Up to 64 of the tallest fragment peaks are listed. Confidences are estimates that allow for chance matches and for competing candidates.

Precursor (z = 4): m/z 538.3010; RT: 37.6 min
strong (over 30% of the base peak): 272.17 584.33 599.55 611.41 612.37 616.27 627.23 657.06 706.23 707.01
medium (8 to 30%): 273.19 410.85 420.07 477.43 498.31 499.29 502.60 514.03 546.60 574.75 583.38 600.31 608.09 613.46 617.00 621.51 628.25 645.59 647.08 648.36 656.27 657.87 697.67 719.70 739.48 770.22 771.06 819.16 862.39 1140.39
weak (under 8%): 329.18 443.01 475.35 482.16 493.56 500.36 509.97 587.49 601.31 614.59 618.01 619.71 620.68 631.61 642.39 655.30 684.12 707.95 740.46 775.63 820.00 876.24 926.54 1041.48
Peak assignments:
272.17 → y2
420.07 → b8^2+
477.43 → b9^2+
498.31 → b5
499.29 → b5 isotope
514.03 → y13^3+ or y4
546.60 → b15^3+
584.33 → b11^2+ or b16^3+
599.55 → y10^2+
611.41 → b6
627.23 → b17^3+
645.59 → y5
657.06 → y11^2+
706.23 → y12^2+
739.48 → b7
819.16 → b15^2+
Hits:
1. RGNGLIKVN(+0.98)GRPLEMIEPR 0.50
2. RGN(+0.98)GLIKVNGRPLEMIEPR 0.40
The fragments leave the site open.
Source protein: Small ribosomal subunit protein uS9 (RPS16, P62249)
Taxon: Homo sapiens

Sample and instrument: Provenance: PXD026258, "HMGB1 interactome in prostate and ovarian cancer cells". In terms of species, the sample is from Homo sapiens. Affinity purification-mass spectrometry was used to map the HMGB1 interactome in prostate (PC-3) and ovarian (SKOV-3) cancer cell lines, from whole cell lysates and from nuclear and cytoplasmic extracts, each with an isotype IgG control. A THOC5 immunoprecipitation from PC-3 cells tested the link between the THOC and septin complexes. Sample details: material: cancer cells. Proteins were cut into peptides with trypsin. Spectra were acquired by CID fragmentation; the instrument was LTQ Orbitrap Velos. The fragment scans are low resolution (about ±0.5 m/z).